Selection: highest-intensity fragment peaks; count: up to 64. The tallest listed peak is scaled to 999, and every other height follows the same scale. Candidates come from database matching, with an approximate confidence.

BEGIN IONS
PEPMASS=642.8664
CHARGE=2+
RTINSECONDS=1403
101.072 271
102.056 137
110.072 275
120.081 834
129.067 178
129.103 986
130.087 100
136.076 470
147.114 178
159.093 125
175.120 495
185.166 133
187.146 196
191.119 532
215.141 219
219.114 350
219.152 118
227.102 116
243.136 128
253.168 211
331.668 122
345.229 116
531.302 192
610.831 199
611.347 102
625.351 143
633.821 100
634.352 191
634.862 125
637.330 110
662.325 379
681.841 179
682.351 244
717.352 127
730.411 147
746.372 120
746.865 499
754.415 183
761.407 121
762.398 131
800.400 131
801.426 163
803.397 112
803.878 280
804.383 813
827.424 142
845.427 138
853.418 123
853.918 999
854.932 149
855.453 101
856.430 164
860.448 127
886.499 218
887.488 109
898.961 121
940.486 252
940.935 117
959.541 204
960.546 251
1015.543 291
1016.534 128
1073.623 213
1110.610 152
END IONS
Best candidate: LREGVQAWLGR
Estimated probability: 99%
Modifications: none; Elemental formula: C57H93N19O15; Monoisotopic mass: 1283.7099 Da; Precursor mass error: +6.5 ppm; Explained intensity: 20%; Backbone bonds with an ion: 6 of 10; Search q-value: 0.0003; From protein: Radical SAM-linked protein (DEACI_0049, A0A8S0XUH5); Position in protein: 129-139; Organism: Acididesulfobacillus acetoxydans; Order not fixed by the main ion series: L1-R2, G4-V5, Q6-A7, L9-G10
Peak assignments: 175.120 y1+; 345.229 y3+; 531.302 y4+; 730.411 y6+; 886.499 y8+; 1015.543 y9+; 754.415 b7+; 940.486 b8+; 1110.610 b10+; 253.168 b2-NH3+; 634.352 precursor-NH3++; 101.072 imm Q; 102.056 imm E; 159.093 imm W

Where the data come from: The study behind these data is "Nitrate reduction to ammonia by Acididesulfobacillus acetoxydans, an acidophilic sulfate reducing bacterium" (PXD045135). The sample under study is from Acididesulfobacillus acetoxydans. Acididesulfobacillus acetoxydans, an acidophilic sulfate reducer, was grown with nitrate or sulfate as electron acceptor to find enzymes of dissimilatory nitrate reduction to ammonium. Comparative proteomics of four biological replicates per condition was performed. Recorded for this sample: strain: DSM 29876; material: cells; medium: anoxic basal medium with glycerol and yeast extract; time: mid-exponential phase; treatment: nitrate as electron acceptor (20 mM nitrate). Proteolytic enzyme: trypsin. Which instrument and fragmentation? Orbitrap Exploris 480 and HCD.